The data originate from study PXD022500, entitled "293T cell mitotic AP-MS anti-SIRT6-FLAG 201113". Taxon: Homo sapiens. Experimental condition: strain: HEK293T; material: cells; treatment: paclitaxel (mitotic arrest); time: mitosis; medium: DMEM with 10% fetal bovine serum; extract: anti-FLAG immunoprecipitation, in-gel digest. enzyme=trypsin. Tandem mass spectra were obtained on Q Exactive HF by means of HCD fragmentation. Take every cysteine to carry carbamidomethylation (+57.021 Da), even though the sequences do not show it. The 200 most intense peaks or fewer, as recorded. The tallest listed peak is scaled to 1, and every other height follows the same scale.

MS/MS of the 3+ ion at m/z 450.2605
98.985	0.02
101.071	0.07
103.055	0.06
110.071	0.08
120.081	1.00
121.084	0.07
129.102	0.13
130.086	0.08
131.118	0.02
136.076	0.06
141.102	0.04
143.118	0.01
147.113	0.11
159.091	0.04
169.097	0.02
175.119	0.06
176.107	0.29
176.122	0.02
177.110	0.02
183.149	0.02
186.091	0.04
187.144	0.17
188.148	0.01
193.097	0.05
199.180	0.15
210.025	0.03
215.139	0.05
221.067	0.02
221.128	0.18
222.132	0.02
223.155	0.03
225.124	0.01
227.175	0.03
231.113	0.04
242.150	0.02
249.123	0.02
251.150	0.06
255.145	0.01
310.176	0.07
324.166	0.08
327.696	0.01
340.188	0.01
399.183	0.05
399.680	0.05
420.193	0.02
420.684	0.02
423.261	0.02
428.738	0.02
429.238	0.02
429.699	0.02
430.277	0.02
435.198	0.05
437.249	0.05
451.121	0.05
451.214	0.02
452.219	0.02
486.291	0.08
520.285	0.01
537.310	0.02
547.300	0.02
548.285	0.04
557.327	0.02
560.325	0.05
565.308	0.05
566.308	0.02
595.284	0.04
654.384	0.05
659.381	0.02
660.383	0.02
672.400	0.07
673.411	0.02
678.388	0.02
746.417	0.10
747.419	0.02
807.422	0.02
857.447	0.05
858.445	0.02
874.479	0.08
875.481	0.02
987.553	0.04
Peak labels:
147.113: y1 +K
310.176: y2 +Y
423.261: y3 +I
560.325: y4 +H
659.381: y5 +V
746.417: y6 +S
874.479: y7 +Q
987.553: y8 +L
249.123: b2 +FT
129.102: y1-H2O
130.086: y1-NH3
857.447: y7-NH3
428.738: y7-H2O++
429.238: y7-NH3++
231.113: b2-H2O
221.128: a2
187.144: internal-TL-CO
199.180: internal-LL-CO
215.139: internal-TL
223.155: internal-HI-CO
227.175: internal-LL
242.150: internal-LQ
251.150: internal-HI
324.166: internal-SVH
437.249: internal-SVHI
101.071: imm. Q
110.071: imm. H
120.081: imm. F
136.076: imm. Y
121.084: imm. F iso1
188.148: internal-TL-CO iso1
222.132: a2 iso1
660.383: y5 iso1
747.419: y6 iso1
858.445: y7-NH3 iso1
875.481: y7 iso1
Interpretation: FTLLQSVHIYK [confident, 99%]
Precursor mass error: +3.4 ppm; Protein: Small ribosomal subunit protein uS10m (MRPS10, P82664); Location: 118-128; Neutral mass: 1347.760 Da